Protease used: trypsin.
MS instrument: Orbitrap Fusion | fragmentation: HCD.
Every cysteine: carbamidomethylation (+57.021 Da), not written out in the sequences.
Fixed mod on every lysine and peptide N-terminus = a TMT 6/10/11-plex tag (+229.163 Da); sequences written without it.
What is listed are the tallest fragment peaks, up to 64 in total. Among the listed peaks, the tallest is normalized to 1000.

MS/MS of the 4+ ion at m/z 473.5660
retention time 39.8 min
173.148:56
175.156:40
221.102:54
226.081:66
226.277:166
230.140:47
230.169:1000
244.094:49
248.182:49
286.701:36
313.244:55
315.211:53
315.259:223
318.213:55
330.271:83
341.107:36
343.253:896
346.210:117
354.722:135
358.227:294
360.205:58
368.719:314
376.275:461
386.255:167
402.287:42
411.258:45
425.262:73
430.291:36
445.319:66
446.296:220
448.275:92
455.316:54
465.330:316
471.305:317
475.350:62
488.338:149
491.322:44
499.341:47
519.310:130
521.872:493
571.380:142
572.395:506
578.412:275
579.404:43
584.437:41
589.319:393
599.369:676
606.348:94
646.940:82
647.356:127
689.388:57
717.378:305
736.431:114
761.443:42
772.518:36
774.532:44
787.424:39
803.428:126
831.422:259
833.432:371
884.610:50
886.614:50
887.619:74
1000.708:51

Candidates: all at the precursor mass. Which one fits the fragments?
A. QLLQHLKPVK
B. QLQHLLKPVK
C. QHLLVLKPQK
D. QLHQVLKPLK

B, i.e. QLQHLLKPVK. b and y ion matches: 9 for A, 13 for B, 2 for C and 6 for D.

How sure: 99%
Fragment assignments:
376.275 y1
572.395 y3
286.701 y3 2+
465.330 y4 2+
521.872 y5 2+
578.412 y6 2+
646.940 y7 2+
358.227 b1
471.305 b2
599.369 b3
736.431 b4
368.719 b4 2+
425.262 b5 2+
360.205 b4-NH3 2+
571.380 a3
230.169 intact tag